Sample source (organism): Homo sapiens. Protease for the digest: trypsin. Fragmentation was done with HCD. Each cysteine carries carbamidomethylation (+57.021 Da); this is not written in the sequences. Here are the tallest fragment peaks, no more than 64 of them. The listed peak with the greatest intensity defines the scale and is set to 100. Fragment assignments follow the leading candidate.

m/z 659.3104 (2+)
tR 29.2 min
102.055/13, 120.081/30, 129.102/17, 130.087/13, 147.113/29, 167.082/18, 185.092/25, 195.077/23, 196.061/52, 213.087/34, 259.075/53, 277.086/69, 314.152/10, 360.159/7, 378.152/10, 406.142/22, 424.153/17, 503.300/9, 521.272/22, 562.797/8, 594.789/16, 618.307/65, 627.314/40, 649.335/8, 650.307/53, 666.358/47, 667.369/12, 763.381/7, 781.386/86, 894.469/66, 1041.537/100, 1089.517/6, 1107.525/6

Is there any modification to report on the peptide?
Yes, list oxidation on M2.

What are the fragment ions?
1041.537 y(8) | 781.386 y(6) | 277.086 b(2) | 894.469 y(7) | 259.075 b(2)-H2O | 650.307 precursor-H2O 2+ | 666.358 y(5) | 627.314 precursor-CH4SO 2+ | 213.087 b(2)-CH4SO | 120.081 imm. F | 147.113 y(1) | 521.272 y(8) 2+ | 406.142 b(3)-H2O | 129.102 y(1)-H2O | 424.153 b(3) | 594.789 y(9) 2+ | 130.087 y(1)-NH3 | 102.055 a(1) | 649.335 y(5)-NH3 | 763.381 y(6)-H2O

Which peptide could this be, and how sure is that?
EM(ox)FLDYRAEK (confident, 99%)

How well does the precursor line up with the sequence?
The calculated value is m/z 659.3108, and the resulting error is -0.6 ppm.

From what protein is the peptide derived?
ADP-ribosylation factor-like protein 2-binding protein (ARL2BP, Q9Y2Y0), residues 123 to 132.